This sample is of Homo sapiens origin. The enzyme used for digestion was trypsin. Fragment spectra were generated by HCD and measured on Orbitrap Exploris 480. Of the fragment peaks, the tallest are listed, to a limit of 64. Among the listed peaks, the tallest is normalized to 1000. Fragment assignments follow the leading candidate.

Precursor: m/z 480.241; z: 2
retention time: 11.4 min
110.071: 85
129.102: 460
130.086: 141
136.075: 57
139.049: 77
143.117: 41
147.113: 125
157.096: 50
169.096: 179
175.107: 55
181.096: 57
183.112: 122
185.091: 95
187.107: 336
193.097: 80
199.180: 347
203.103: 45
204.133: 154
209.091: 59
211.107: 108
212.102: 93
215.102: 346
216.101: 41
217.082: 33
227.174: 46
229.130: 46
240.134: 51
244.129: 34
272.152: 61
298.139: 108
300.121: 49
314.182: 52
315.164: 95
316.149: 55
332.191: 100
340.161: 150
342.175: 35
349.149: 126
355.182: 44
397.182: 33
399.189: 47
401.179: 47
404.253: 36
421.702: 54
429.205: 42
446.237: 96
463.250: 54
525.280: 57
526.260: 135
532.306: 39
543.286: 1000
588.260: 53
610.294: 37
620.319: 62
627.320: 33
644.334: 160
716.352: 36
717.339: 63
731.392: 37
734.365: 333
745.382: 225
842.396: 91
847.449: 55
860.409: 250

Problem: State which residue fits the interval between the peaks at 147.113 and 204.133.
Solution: The separation is 57.020, consistent with glycine (G) at residue mass 57.021.

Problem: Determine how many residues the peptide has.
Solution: 9 residues long.

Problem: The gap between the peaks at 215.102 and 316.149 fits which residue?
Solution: The residue matching the gap of 101.047 is threonine (T), residue mass 101.048.

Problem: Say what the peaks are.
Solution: y1 (147.113), y2 (204.133), y3 (332.191), y4 (446.237), y5 (543.286), y6 (644.334), y7 (745.382), y8 (860.409), b2 (215.102), b3 (316.149), y1-H2O (129.102), y1-NH3 (130.086), y3-H2O (314.182), y3-NH3 (315.164), y4-NH3 (429.205), y5-NH3 (526.260), y8-H2O (842.396), y8-H2O 2+ (421.702), b3-H2O (298.139), b4-H2O (399.189), a2 (187.107), int(TT-CO) (175.107), int(TT-H2O) (185.091), int(TT) (203.103), int(PN) (212.102), int(DT) (217.082), int(PNQ) (340.161), int(PNQG) (397.182)

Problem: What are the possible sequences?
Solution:
- VDTTPNQGK: 99%

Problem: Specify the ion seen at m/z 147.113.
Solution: The ion observed at m/z 147.113 is y1. It represents the last residue (K), charge 1+.

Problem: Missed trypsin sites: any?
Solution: None present.

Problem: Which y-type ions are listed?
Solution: y1, y2, y3, y4, y5, y6, y7 and y8.